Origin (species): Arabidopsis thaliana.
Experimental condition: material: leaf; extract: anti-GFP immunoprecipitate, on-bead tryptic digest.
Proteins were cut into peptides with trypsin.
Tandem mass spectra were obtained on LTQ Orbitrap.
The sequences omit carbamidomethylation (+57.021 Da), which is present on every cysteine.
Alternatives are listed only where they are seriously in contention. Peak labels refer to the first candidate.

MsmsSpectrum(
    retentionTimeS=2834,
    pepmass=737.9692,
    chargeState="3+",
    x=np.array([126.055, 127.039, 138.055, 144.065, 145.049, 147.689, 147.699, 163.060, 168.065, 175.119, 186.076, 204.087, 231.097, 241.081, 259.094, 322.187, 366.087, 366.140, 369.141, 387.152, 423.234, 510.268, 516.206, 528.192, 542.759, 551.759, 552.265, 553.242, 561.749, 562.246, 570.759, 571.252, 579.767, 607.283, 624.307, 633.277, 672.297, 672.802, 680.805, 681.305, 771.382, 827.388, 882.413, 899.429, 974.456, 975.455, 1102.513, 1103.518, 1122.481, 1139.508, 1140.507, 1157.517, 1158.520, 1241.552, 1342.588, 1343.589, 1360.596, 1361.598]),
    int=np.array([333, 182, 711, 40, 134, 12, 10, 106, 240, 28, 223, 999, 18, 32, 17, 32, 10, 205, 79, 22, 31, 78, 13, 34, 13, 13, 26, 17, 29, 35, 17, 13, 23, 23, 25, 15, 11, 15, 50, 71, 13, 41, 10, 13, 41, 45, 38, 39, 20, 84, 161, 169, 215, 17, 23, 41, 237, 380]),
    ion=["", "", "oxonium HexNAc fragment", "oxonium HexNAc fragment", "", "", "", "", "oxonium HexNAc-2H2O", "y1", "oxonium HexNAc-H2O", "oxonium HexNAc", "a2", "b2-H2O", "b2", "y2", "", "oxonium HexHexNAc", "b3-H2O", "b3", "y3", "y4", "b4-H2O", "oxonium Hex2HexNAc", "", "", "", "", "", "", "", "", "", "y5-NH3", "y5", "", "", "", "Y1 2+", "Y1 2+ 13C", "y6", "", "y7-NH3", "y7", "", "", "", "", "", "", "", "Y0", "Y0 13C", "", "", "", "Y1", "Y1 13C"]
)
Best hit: EEQFN[Glycan:HexNAc2Hex4]STFR
Posterior probability: 90%
PTMs: an N-glycan of composition HexNAc2Hex4 on N5; Calculated monoisotopic mass: 2210.8849 Da; Error: +0.4 ppm; Share of listed intensity explained: 72%; Bond coverage: 7 of 8; Precursor neutral mass: 2210.886 Da